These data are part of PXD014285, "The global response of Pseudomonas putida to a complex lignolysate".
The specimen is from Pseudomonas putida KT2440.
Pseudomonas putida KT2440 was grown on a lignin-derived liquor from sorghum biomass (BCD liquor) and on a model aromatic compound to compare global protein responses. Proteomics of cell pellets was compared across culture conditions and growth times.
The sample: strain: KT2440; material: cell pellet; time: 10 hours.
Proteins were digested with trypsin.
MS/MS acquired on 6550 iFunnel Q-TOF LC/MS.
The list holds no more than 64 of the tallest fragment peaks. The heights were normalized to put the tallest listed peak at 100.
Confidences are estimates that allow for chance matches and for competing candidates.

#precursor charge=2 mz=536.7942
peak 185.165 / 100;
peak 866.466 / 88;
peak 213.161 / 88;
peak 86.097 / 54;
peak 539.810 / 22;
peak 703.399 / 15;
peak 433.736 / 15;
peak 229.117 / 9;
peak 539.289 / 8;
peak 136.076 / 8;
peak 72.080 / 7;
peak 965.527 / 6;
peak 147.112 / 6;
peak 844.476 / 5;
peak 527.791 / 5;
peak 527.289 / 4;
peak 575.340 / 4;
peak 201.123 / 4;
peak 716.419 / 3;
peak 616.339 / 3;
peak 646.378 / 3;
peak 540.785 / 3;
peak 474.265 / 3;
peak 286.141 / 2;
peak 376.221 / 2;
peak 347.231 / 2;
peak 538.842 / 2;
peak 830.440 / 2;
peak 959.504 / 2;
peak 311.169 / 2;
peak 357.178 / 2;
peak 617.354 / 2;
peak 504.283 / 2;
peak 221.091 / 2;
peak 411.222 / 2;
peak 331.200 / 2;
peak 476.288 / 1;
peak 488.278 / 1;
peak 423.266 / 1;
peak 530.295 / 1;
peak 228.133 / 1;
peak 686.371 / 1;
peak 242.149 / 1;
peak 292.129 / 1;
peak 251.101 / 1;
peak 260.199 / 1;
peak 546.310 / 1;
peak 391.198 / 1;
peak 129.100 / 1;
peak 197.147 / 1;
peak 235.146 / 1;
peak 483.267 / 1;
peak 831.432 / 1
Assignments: 72.080 -> imm. V; 86.097 -> imm. L/I; 147.112 -> y(1); 201.123 -> a(2); 228.133 -> internal-GAV; 229.117 -> b(2); 260.199 -> y(2); 286.141 -> b(3); 357.178 -> b(4); 527.791 -> p-H2O^2+; 617.354 -> y(5); 716.419 -> y(6); 844.476 -> y(8); 959.504 -> y(9)
Rank 1: LDGAVEEVIK
Conf.: secure, 99%
Monoisotopic mass: 1071.5812 Da
Mass error: -6.8 ppm
Intensity explained: 21%
Cleavages seen: 7 of 9
Organism: Pseudomonas putida
Neutral mass: 1071.574 Da
Order taken from the database: E6-V8